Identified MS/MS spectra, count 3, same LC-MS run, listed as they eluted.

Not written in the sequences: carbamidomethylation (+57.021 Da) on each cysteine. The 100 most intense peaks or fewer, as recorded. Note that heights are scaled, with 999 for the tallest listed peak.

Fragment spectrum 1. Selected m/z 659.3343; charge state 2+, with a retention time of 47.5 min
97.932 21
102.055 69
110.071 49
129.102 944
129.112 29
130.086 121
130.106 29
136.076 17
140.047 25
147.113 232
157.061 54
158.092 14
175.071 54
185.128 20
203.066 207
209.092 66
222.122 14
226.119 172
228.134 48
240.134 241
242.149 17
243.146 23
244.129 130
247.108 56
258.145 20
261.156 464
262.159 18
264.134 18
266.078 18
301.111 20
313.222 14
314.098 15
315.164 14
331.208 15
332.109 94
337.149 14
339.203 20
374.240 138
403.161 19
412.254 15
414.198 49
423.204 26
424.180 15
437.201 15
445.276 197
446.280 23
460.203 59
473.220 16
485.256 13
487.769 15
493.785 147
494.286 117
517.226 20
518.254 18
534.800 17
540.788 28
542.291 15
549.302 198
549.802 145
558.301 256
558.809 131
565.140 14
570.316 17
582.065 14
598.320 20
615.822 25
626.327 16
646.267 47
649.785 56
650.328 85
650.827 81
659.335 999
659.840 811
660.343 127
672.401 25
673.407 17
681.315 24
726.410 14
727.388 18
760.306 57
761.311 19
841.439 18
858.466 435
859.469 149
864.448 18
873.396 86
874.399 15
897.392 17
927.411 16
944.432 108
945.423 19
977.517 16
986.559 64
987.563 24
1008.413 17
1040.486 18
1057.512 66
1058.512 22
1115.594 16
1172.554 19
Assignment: SDEKGENIALNK
Certainty: 99%
Molecular formula: C54H92N16O22
Theoretical neutral mass: 1316.6572 Da
Bonds covered: 11 of 11
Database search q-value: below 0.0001
Neutral mass: 1316.654 Da
Matched peaks: 102.055 imm(E), 129.102 y1-H2O, 130.086 y1-NH3, 130.106 y1-H2O isotope, 147.113 y1, 175.071 a2, 185.128 internal-IA, 203.066 b2, 228.134 internal-NI, 240.134 internal-EK-H2O, 243.146 y2-H2O, 244.129 y2-NH3, 258.145 internal-EK, 261.156 y2, 262.159 y2 isotope, 314.098 b3-H2O, 315.164 internal-EKG, 332.109 b3, 374.240 y3, 412.254 internal-NIAL, 414.198 internal-GENI, 437.201 b8²⁺, 445.276 y4, 446.280 y4 isotope, 460.203 b4, 493.785 y9²⁺, 494.286 y9²⁺ isotope, 517.226 b5, 549.302 y10-H2O²⁺, 549.802 y10-H2O²⁺ isotope, 558.301 y10²⁺, 615.822 y11²⁺, 646.267 b6, 650.328 precursor-H2O²⁺, 650.827 precursor-H2O²⁺ isotope, 659.335 precursor²⁺, 659.840 precursor²⁺ isotope, 660.343 precursor²⁺ 2nd isotope, 672.401 y6, 673.407 y6 isotope, 760.306 b7, 761.311 b7 isotope, 841.439 y8-NH3, 858.466 y8, 859.469 y8 isotope, 873.396 b8, 874.399 b8 isotope, 927.411 b9-NH3, 944.432 b9, 986.559 y9, 987.563 y9 isotope, 1040.486 b10-NH3, 1057.512 b10, 1058.512 b10 isotope, 1115.594 y10

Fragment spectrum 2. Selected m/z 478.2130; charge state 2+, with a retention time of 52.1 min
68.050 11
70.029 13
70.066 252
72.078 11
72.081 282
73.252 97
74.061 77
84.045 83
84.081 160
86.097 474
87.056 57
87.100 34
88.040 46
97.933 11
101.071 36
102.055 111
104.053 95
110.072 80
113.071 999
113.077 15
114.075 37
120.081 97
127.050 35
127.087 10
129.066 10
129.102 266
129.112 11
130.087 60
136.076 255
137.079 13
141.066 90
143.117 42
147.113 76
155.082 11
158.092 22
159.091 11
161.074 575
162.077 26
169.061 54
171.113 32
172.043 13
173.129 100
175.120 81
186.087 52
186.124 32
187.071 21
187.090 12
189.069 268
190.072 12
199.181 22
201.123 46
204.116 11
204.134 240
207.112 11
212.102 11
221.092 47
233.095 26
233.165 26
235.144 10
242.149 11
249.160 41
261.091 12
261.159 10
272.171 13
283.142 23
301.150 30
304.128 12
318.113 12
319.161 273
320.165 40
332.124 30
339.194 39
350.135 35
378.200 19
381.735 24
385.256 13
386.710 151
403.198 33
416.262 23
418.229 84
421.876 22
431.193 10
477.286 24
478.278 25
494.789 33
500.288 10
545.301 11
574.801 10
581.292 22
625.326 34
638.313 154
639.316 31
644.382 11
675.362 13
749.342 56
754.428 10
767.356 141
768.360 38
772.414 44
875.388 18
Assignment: GMEGYVDGK
Certainty: 99%
Molecular formula: C40H62N10O15S
Theoretical neutral mass: 954.4117 Da
Bonds covered: 7 of 8
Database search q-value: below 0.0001
Neutral mass: 954.411 Da
Matched peaks: 72.081 imm(V), 84.045 imm(E-H2O), 84.081 imm(K-NH3), 88.040 imm(D), 102.055 imm(E), 104.053 imm(M), 129.102 y1-H2O, 130.087 y1-NH3, 136.076 imm(Y), 137.079 imm(Y) isotope, 147.113 y1, 161.074 a2, 162.077 a2 isotope, 186.124 y2-H2O, 189.069 b2, 190.072 b2 isotope, 204.134 y2, 301.150 y3-H2O, 318.113 b3, 319.161 y3, 320.165 y3 isotope, 332.124 internal-EGY-H2O, 350.135 internal-EGY, 418.229 y4, 581.292 y5, 638.313 y6, 639.316 y6 isotope, 749.342 y7-H2O, 767.356 y7, 768.360 y7 isotope

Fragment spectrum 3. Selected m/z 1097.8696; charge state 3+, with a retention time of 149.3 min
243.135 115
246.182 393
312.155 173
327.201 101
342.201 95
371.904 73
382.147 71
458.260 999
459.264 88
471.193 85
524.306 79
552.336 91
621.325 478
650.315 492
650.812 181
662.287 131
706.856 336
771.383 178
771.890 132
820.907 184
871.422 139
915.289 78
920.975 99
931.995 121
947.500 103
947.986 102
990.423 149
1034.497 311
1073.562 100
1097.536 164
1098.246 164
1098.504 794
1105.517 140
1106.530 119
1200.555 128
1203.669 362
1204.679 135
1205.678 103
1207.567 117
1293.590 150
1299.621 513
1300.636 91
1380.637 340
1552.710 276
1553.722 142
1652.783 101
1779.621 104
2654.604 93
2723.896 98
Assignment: GVGMTTDVDNPLVLEVVTASSTAYSYYPDVK
Certainty: 90%
Molecular formula: C146H227N33O51S
Theoretical neutral mass: 3290.5904 Da
Bonds covered: 13 of 30
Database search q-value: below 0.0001
Neutral mass: 3290.587 Da
Matched peaks: 243.135 internal-LE, 246.182 y2, 312.155 internal-PDV, 342.201 internal-VLE, 458.260 y4, 459.264 y4 isotope, 552.336 internal-PLVLE, 621.325 y5, 662.287 b7, 871.422 y7, 990.423 b10, 1034.497 y8, 1105.517 y9, 1106.530 y9 isotope, 1200.555 b12, 1293.590 y11, 1299.621 b13, 1380.637 y12, 1552.710 y14, 1553.722 y14 isotope

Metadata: Sampled organism(s): Nematostella vectensis. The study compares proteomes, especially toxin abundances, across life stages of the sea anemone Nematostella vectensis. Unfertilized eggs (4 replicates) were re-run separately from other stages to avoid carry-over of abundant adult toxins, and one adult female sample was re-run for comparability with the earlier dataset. Digestion protease: trypsin. Spectra from Q Exactive, fragmentation method HCD.